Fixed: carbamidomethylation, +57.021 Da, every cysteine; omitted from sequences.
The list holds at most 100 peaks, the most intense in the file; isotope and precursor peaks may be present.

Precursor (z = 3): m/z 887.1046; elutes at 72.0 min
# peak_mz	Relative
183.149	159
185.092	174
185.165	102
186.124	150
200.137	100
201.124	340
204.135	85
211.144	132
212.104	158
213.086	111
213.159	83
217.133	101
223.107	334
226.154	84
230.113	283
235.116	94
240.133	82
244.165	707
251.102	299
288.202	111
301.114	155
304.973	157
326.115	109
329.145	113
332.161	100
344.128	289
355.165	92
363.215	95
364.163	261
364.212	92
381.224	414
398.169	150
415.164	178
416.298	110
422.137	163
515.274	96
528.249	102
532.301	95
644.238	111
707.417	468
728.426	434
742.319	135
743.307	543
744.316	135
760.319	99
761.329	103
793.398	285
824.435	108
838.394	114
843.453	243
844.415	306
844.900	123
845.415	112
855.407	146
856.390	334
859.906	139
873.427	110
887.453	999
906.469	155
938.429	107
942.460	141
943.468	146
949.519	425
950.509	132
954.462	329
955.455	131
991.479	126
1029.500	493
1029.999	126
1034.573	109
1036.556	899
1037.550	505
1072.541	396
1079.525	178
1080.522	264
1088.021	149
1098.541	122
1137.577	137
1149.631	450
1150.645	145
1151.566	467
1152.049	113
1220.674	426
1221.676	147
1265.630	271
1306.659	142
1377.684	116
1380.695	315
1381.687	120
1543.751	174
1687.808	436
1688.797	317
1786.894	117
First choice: QTMADNVLVGSYCALSNQGGLVHPK - high, 99%
PTMs: only the fixed ones | Theoretical neutral mass: 2658.2894 Da | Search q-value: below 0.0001 | Source protein: Eukaryotic translation initiation factor 6 (EIF6, A0A9D4EBS8) | Position in protein: 140-164 | Species: Dreissena polymorpha | Order not shown by the fragments: Q1-T2, M3-V7, N17-Q18, G19-V22, P24-K25
Explained peaks: 1036.556 y10; 244.165 y2; 743.307 b7-NH3; 1037.550 y10 M+1; 1029.500 b10; 707.417 y7; 1149.631 y11; 1687.808 y16; 1220.674 y12; 949.519 y9; 381.224 y3; 201.124 int LS; 856.390 b8-NH3; 223.107 int SY-CO; 954.462 b9-H2O; 1380.695 y13; 844.415 y16++; 251.102 int SY; 344.128 b3-NH3; 230.113 b2; 415.164 b4-NH3; 1543.751 y14; 212.104 b2-H2O; 301.114 int ADN; 1221.676 y12 M+1; 855.407 b8-H2O; 1150.645 y11 M+1; 744.316 b7-NH3 M+1; 742.319 b7-H2O; 1098.541 b11-H2O; 1381.687 y13 M+1; 1786.894 y17; 329.145 int DNV; 845.415 a8; 644.238 b6-NH3; 213.086 b2-NH3; 873.427 b8; 185.165 int VL-CO; 760.319 b7; 363.215 y3-H2O; 235.116 int HP; 226.154 y2-H2O; 213.159 int VL

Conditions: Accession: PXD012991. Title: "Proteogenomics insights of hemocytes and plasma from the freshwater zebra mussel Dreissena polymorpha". Species of origin: Dreissena polymorpha. The sample was digested using trypsin. For these measurements the instrument was Q Exactive.